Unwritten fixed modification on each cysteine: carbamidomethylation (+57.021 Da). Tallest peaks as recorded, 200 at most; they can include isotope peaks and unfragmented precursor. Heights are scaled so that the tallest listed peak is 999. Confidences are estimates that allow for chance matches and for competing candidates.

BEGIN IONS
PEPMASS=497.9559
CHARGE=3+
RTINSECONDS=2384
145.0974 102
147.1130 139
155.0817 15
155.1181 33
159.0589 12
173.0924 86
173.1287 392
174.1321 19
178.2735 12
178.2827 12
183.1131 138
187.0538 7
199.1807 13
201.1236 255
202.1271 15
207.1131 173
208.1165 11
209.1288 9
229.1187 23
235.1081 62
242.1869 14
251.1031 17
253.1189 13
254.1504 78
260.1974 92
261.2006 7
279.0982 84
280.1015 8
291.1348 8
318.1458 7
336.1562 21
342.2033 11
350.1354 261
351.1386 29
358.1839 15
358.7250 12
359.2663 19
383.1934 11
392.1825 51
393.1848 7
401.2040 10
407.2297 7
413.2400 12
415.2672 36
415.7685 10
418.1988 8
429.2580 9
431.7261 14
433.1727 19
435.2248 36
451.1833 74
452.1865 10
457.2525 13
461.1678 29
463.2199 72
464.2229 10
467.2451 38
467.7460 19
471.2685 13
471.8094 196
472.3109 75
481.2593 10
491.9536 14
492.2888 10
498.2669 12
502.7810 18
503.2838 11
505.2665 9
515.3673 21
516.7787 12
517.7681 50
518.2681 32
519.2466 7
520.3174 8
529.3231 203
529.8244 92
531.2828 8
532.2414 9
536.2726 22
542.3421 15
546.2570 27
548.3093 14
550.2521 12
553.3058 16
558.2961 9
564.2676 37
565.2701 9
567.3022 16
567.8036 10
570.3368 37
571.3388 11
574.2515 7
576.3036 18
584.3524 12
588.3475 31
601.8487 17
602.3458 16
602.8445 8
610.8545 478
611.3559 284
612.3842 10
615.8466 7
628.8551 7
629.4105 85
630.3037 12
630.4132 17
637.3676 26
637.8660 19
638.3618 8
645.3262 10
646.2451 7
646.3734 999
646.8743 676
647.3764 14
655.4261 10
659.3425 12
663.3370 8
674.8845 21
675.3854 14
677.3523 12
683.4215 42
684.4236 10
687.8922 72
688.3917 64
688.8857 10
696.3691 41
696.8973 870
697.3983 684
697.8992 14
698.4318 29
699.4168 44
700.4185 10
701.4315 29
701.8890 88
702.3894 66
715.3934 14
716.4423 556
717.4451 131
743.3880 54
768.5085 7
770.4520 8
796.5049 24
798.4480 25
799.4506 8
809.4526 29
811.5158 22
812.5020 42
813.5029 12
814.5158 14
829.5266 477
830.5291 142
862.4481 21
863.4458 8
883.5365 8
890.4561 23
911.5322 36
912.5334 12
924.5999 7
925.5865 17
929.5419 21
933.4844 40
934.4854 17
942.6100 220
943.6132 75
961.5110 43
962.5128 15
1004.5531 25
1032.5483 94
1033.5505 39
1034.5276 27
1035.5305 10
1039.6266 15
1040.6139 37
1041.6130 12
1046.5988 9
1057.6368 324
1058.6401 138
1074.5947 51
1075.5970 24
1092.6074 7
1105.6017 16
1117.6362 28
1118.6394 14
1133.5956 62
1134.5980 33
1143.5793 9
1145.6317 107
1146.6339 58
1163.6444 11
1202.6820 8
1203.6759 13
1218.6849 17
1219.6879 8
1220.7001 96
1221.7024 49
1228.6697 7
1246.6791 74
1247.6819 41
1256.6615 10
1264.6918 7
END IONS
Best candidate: VTAYDLLSNRVIK (99%)
PTMs: none
Formula: C67H114N18O20
Mass error: +0.1 ppm
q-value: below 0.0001
Organism: Homo sapiens
Neutral mass: 1490.846 Da
Residues whose order the peaks leave open: none
Peak labels:
145.0974: internal-TA-CO
147.1130: y1
155.0817: internal-TA-H2O
173.0924: internal-TA
173.1287: a2
174.1321: a2 iso1
183.1131: b2-H2O
201.1236: b2
202.1271: b2 iso1
207.1131: internal-AY-CO
208.1165: internal-AY-CO iso1
229.1187: internal-DL
235.1081: internal-AY
242.1869: y2-H2O
251.1031: internal-YD-CO
254.1504: b3-H2O
260.1974: y2
261.2006: y2 iso1
279.0982: internal-YD
280.1015: internal-YD iso1
318.1458: internal-TAY-H2O
336.1562: internal-TAY
342.2033: internal-DLL
350.1354: internal-AYD
351.1386: internal-AYD iso1
358.1839: internal-SNR
358.7250: y6++
359.2663: y3
392.1825: internal-YDL
393.1848: internal-YDL iso1
407.2297: a4
415.2672: y7++
415.7685: y7++ iso1
435.2248: b4
451.1833: internal-TAYD
452.1865: internal-TAYD iso1
457.2525: internal-SNRV
463.2199: internal-AYDL
464.2229: internal-AYDL iso1
471.2685: internal-LSNR
471.8094: y8++
472.3109: y8++ iso1
491.9536: precursor-H2O+++
492.2888: precursor-H2O+++ iso1
505.2665: internal-YDLL
515.3673: y4
520.3174: y9-H2O++
529.3231: y9++
529.8244: y9++ iso1
532.2414: b5-H2O
550.2521: b5
558.2961: b10-H2O++
567.3022: b10++
567.8036: b10++ iso1
601.8487: y10-H2O++
602.3458: y10-H2O++ iso1
602.8445: y10-H2O++ iso2
610.8545: y10++
611.3559: y10++ iso1
612.3842: y5-NH3
629.4105: y5
630.4132: y5 iso1
637.3676: y11-H2O++
637.8660: y11-H2O++ iso1
638.3618: y11-H2O++ iso2
645.3262: b6-H2O
646.3734: y11++
646.8743: y11++ iso1
647.3764: y11++ iso2
663.3370: b6
687.8922: y12-H2O++
688.3917: y12-H2O++ iso1
696.8973: y12++
697.3983: y12++ iso1
697.8992: y12++ iso2
698.4318: y6-H2O
699.4168: y6-NH3
700.4185: y6-NH3 iso1
716.4423: y6
717.4451: y6 iso1
811.5158: y7-H2O
812.5020: y7-NH3
813.5029: y7-NH3 iso1
829.5266: y7
830.5291: y7 iso1
924.5999: y8-H2O
925.5865: y8-NH3
942.6100: y8
943.6132: y8 iso1
1039.6266: y9-H2O
1040.6139: y9-NH3
1041.6130: y9-NH3 iso1
1057.6368: y9
1058.6401: y9 iso1
1105.6017: a10
1133.5956: b10
1134.5980: b10 iso1
1202.6820: y10-H2O
1203.6759: y10-NH3
1220.7001: y10
1221.7024: y10 iso1

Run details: The study covers Homo sapiens and Mus musculus. Sample conditions: genotype: JMJD5 wild type. Proteins were digested with trypsin. Mass spectrometer: Orbitrap Fusion Lumos. Fragmentation method: HCD.